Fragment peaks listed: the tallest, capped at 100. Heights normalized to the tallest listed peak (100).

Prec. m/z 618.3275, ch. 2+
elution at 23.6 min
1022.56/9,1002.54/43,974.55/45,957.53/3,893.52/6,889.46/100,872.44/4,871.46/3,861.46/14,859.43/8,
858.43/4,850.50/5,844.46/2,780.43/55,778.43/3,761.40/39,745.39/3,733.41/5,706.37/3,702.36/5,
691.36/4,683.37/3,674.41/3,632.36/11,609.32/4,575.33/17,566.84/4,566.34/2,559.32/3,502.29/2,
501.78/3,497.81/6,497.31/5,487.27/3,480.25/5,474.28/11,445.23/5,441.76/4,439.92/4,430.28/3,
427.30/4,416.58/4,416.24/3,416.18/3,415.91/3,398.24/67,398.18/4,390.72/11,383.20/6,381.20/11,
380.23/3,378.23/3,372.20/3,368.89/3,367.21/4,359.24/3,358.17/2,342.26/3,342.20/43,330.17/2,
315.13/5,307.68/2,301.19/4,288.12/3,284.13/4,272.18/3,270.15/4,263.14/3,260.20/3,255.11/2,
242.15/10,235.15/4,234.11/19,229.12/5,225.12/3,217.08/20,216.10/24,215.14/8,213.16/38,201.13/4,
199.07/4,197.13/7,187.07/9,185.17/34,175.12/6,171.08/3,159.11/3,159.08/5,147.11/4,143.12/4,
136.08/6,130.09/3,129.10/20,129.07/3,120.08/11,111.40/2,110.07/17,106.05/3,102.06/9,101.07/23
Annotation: {"b8": 889.46, "a9": 974.55, "b9": 1002.54, "b7": 761.40, "y2-H2O": 216.10, "immonium Q": 101.07, "y2-NH3": 217.08, "y2": 234.11, "b5": 575.33, "a8": 861.46, "b6": 632.36, "b4": 474.28, "b7++": 381.20, "immonium F": 120.08, "immonium E": 102.06, "b8++": 445.23, "int GEQ": 315.13, "a7": 733.41, "y8-NH3": 858.43, "precursor-H2O++": 609.32, "y1": 106.05, "int TGEQ": 416.18, "b9++": 501.78, "b7-H2O++": 372.20, "int TGE": 288.12, "y3-NH3": 330.17, "b6-H2O++": 307.68}
Peptide matches:
- RFGLTGEQIQS - high
Calculated mass: 1234.6306 Da; Error: +8.0 ppm; Explained intensity: 44%; Cleavages seen: 7 of 10; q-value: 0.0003; From protein: Isoprenyl transferase (uppS, A0A4P6HHX7); Position in protein: 222-232; Order not fixed by the main ion series: R1-L4

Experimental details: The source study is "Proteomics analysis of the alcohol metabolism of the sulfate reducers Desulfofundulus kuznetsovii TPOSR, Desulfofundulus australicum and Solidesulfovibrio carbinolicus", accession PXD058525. Conditions of this sample: material: cells; genotype: wild type; treatment: electron donor: methanol; dose: 20 mM; medium: sulfate basal medium with cobalt and vitamin B12; time: mid-exponential phase. The peptides result from digestion with trypsin. Instrument: Orbitrap Exploris 480; fragmentation: HCD.